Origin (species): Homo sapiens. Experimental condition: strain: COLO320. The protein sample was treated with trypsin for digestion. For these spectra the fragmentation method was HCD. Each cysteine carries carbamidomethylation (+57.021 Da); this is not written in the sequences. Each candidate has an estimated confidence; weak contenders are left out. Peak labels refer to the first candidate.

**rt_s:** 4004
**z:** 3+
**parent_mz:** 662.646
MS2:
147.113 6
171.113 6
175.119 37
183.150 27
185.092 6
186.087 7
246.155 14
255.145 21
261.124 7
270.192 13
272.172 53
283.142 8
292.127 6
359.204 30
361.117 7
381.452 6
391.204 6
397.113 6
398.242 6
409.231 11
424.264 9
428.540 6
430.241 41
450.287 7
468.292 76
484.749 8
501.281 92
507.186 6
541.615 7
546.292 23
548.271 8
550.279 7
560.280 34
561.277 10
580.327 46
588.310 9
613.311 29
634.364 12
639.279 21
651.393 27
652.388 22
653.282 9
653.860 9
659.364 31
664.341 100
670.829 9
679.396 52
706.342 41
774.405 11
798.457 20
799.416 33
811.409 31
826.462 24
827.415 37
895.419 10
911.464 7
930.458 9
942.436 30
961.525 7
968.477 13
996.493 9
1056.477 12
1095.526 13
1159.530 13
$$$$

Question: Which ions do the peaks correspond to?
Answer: 175.119 -> y1 +R, 272.172 -> y2 +P, 359.204 -> y3 +S, 430.241 -> y4 +A, 501.281 -> y5 +A, 664.341 -> y6 +Y, 827.415 -> y7 +Y, 942.436 -> y8 +D, 1056.477 -> y9 +N, 270.192 -> b2 +RL, 468.292 -> b4 +PT, 652.388 -> b6 +PS, 799.416 -> b7 +M[Oxidation], 930.458 -> b8 +M, 1159.530 -> b10 +ND, 255.145 -> y2-NH3, 450.287 -> b4-H2O, 634.364 -> b6-H2O, 391.204 -> b7-H2O^2, 1095.526 -> b10-CH4SO, 653.282 -> b11-NH3^2, 185.092 -> int(PS), 361.117 -> int(MND)

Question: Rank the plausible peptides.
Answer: RLPTPSM[Oxidation]MNDYYAASPR
Certainty: strong, 95%

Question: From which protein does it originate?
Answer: Zinc finger protein 638 (ZNF638, Q14966), residues 406 to 422.